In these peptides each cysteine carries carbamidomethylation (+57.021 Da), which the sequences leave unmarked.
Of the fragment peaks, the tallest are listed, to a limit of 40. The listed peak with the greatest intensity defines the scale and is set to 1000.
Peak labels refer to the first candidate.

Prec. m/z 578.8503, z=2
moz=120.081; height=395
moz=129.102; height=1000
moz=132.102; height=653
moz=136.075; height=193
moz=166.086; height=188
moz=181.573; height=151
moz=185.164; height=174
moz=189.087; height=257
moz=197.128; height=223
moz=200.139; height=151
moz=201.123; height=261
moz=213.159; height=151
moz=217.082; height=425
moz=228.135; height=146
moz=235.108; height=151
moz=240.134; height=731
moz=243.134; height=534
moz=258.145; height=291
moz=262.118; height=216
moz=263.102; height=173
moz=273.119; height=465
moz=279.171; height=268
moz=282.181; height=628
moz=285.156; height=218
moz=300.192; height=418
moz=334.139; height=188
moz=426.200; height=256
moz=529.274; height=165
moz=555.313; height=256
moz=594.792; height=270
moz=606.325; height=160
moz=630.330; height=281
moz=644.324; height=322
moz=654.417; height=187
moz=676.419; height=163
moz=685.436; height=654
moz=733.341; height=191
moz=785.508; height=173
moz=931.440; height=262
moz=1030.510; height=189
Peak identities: 132.102 (y1) | 273.119 (b3) | 426.200 (b5-NH3) | 785.508 (y7)
Top hit: TGNVALVEKLL
Certainty: 45%
Could also be: nothing close
Precursor neutral mass: 1155.686 Da

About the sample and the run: Sample source (organism): Homo sapiens. Enzyme: chymotrypsin. The fragmentation method was HCD, and the measurements were made on Orbitrap Eclipse.